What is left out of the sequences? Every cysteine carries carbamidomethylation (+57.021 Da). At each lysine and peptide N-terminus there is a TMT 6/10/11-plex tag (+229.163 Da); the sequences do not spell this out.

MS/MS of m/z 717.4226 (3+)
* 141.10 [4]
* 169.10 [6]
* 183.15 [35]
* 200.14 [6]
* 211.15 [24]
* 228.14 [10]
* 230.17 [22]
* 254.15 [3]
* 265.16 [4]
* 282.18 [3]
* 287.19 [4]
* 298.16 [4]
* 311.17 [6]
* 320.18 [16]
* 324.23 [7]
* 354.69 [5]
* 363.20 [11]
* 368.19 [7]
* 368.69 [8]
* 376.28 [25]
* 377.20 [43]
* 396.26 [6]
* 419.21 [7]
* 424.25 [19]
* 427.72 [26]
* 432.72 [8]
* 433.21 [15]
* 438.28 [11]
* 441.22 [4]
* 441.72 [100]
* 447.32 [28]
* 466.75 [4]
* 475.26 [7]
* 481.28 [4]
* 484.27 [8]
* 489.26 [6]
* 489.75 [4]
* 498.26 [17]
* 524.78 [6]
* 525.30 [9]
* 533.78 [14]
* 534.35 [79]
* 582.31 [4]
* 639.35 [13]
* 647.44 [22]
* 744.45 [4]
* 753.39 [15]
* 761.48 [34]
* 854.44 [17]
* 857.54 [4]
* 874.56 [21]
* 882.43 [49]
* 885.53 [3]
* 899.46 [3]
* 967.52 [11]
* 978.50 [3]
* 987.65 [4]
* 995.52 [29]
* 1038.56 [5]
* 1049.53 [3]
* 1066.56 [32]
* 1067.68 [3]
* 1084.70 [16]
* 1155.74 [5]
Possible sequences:
1. GHTNNEIAPILNISAK (99%)
Mods: only the fixed ones | Elemental formula: C89[13C]8H162N24[15N]2O28 | Monoisotopic mass: 2149.2261 Da | Precursor error: +9.2 ppm | Matched intensity: 90% | Bond coverage: 15 of 15 | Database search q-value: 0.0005 | From protein: Stage 0 sporulation protein A homolog (Dhaf_1205, B8G148) | Position in protein: 164-179 | Order not fixed by the main ion series: none
Assigned peaks:
141.10 internal AP-CO
169.10 internal AP
183.15 internal PI-CO
200.14 internal LN-CO
211.15 internal PI
228.14 internal LN
230.17 intact tag
254.15 b3-H2O++
282.18 internal IAP
287.19 b1
311.17 b4-H2O++
320.18 b4++
324.23 internal PIL
368.19 b5-H2O++
368.69 b5-NH3++
376.28 y1
377.20 b5++
396.26 a2
424.25 b2
432.72 b6-H2O++
433.21 b6-NH3++
438.28 internal PILN
441.72 b6++
447.32 y2
489.26 b7-H2O++
489.75 b7-NH3++
498.26 b7++
524.78 b8-H2O++
525.30 b3
533.78 b8++
534.35 y3
582.31 b9++
639.35 b4
647.44 y4
744.45 y5-NH3
753.39 b5
761.48 y5
854.44 a6
857.54 y6-NH3
874.56 y6
882.43 b6
967.52 a7
978.50 b7-NH3
987.65 y7
995.52 b7
1038.56 a8
1049.53 b8-NH3
1066.56 b8
1067.68 y8-NH3
1084.70 y8
1155.74 y9

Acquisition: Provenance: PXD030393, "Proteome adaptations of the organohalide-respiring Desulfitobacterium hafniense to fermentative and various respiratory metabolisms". The sample was taken from Desulfitobacterium hafniense DCB-2. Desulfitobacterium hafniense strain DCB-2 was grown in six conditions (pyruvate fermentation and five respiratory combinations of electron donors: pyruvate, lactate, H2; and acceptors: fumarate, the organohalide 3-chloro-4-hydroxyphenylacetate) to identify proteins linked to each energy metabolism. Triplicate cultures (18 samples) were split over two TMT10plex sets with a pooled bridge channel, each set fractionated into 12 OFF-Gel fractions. Recorded for this sample: strain: DCB-2; material: cells; extract: OFF-Gel peptide fraction; fraction: 09. The sample was digested using trypsin. Instrument = Orbitrap Fusion Lumos; fragmentation = HCD.